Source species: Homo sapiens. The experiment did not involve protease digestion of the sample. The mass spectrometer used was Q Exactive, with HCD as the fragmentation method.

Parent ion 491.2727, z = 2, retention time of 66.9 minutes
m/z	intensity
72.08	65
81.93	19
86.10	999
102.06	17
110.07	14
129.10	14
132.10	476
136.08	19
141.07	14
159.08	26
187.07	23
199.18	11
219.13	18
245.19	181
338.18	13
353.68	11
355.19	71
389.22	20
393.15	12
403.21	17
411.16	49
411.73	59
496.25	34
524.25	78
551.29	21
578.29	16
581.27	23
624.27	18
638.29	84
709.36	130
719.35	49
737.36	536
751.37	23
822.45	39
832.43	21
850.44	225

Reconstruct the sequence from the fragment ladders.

The neutral mass calculated from the precursor m/z 491.2727 and charge 2+ is 980.531 Da.

In the b series, reading runs from the N-terminus and begins at a proton (1.007):
b 187.07: +186.06 = maybe W, or A + D, or E + G; order not shown
b 411.16: +224.09 = maybe H + S; order not shown
b 524.25: +113.09 = L/I
b 581.27: +57.02 = G
b 638.29: +57.02 = G
b 737.36: +99.07 = V
b 850.44: +113.08 = L/I
From: last b ion; to: whole peptide (MH+ - H2O); difference: 113.09 = L/I

What the steps support is [186.06][224.09]LGGVLL; they leave the rest open. Each L may be isoleucine.

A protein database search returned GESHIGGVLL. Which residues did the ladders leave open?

186.06 Da is GE, whose residues add up to 186.064.
224.09 Da is SH, whose residues add up to 224.091.
The whole peptide comes to 980.529 Da, against 980.531 measured.

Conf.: very strong, 99%
Fragment ions: 86.10 -> imm. L/I | 737.36 -> b8 | 132.10 -> y1 | 850.44 -> b9 | 245.19 -> y2 | 709.36 -> a8 | 638.29 -> b7 | 524.25 -> b5 | 72.08 -> imm. V | 719.35 -> b8-18 | 411.16 -> b4 | 822.45 -> a9 | 496.25 -> a5 | 159.08 -> a2 | 581.27 -> b6 | 187.07 -> b2 | 832.43 -> b9-18 | 102.06 -> imm. E | 110.07 -> imm. H | 338.18 -> internal-SHI | 393.15 -> b4-18